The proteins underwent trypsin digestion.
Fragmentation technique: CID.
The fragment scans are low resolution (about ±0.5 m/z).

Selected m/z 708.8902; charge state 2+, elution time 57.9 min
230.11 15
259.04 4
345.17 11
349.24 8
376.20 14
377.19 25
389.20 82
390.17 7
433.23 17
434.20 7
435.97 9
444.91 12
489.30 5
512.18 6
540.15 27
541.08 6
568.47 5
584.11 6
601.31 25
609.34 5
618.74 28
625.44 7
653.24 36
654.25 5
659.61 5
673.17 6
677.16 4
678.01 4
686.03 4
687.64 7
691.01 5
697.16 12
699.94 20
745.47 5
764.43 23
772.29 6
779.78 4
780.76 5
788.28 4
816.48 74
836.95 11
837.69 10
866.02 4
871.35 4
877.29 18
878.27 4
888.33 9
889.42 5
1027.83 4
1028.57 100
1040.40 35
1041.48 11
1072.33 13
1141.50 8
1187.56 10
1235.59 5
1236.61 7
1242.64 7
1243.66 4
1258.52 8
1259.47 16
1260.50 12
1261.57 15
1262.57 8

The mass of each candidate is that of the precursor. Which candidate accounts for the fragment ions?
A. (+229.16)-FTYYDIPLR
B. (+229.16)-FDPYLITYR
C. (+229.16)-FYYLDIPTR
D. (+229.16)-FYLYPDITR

The answer is D. b and y ions matched to peaks: 4 for A, 3 for B, 8 for C and 12 for D.

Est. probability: 99%
Fragment assignments: y2-NH3 at 259.04; a1 at 349.24; b1 at 377.19; y3 at 389.20; y3 isotope at 390.17; a2 at 512.18; b2 at 540.15; b2 isotope at 541.08; y5 at 601.31; a3 at 625.44; b3 at 653.24; b3 isotope at 654.25; precursor-H2O(2+) at 699.94; y6 at 764.43; b4 at 816.48; y7 at 877.29; y7 isotope at 878.27; b6 at 1028.57; y8 at 1040.40; y8 isotope at 1041.48; b7 at 1141.50; b8 at 1242.64; b8 isotope at 1243.66